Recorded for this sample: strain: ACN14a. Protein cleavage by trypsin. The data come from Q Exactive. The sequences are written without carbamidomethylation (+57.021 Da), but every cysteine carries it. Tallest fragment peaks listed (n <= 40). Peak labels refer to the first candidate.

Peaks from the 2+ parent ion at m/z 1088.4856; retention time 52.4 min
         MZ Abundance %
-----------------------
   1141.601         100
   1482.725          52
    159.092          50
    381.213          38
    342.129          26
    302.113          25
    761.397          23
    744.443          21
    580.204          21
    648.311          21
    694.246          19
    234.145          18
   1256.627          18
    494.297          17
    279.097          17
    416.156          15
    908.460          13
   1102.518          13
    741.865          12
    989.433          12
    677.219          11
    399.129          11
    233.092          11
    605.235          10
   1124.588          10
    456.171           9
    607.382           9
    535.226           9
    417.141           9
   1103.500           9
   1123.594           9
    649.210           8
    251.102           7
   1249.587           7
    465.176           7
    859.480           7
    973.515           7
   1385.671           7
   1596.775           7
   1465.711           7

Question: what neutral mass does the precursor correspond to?
Result 2174.957 Da; calc: (m/z − 1.00728) × 2.

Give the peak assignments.
| m/z | ion |
|---|---|
| 1141.601 | y10 |
| 1482.725 | y13 |
| 159.092 | W immonium |
| 381.213 | y3 |
| 342.129 | internal-PED |
| 302.113 | internal-DW |
| 744.443 | y6 |
| 580.204 | b4 |
| 648.311 | internal-PANDHL |
| 694.246 | b5 |
| 234.145 | y2 |
| 1256.627 | y11 |
| 494.297 | y4 |
| 279.097 | b2 |
| 416.156 | internal-WDN |
| 741.865 | y13++ |
| 677.219 | b5-NH3 |
| 1124.588 | y10-H2O 13C |
| 456.171 | internal-DNPE |
| 607.382 | y5 |
| 535.226 | internal-PANDH |
| 417.141 | internal-DWD |
| 1123.594 | y10-H2O |
| 251.102 | a2 |
| 465.176 | b3 |
| 973.515 | y8 |
| 1385.671 | y12 |
| 1596.775 | y14 |

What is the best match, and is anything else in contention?
YDWDNPEDPANDHLIFSK
Conf.: 99%

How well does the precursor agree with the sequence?
A theoretical m/z of 1088.4845 puts the error at +1.0 ppm.